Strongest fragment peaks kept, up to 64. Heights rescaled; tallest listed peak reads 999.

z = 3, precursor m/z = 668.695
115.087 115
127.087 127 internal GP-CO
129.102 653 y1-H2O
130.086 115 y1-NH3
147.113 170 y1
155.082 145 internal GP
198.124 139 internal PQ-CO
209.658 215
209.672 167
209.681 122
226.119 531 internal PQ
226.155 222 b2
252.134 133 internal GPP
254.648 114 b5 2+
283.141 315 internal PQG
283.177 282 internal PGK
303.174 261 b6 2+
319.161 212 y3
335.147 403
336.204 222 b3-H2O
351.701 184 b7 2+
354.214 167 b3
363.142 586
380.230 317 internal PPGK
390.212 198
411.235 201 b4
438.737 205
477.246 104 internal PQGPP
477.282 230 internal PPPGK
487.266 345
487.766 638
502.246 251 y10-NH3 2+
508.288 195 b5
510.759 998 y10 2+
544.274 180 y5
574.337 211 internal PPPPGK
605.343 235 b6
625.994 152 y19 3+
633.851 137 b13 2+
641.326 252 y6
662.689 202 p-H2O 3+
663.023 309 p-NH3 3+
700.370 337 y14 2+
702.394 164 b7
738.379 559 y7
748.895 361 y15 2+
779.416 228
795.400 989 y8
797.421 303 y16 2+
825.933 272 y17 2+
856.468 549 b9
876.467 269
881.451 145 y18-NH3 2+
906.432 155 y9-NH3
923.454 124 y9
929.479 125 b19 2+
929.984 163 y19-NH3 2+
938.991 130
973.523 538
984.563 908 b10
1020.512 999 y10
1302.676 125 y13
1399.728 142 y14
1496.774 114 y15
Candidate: KPQGPPPPGKPQGPPPQGDK [98%]
PTMs: none
Precursor neutral mass: 2003.063 Da

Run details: organism=Homo sapiens. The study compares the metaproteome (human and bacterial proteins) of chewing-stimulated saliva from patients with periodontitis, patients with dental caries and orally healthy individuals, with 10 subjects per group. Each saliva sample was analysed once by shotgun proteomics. The sample: material: stimulated saliva; extract: LysC and trypsin digest; method: nano-LC C18 reversed phase, Q Exactive HF, top12 DDA HCD. Frag. method: HCD.